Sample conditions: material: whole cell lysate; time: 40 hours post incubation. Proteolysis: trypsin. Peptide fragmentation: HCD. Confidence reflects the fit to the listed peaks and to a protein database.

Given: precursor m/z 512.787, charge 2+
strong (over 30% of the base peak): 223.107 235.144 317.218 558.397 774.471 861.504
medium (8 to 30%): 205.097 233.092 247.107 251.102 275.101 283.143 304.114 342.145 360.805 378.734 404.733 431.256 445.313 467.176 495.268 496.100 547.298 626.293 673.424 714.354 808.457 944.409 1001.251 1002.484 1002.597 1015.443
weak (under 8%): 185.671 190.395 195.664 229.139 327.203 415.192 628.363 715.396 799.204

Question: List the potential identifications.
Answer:
1. YSTDIKGLK: almost certain, 99%

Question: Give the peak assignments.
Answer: 223.107 -> a2+ | 233.092 -> b2-H2O+ | 251.102 -> b2+ | 304.114 -> internal STD | 317.218 -> y3+ | 378.734 -> y7-H2O++ | 431.256 -> y8++ | 445.313 -> y4+ | 467.176 -> b4+ | 558.397 -> y5+ | 673.424 -> y6+ | 774.471 -> y7+ | 861.504 -> y8+

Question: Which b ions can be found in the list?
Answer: b2 and b4.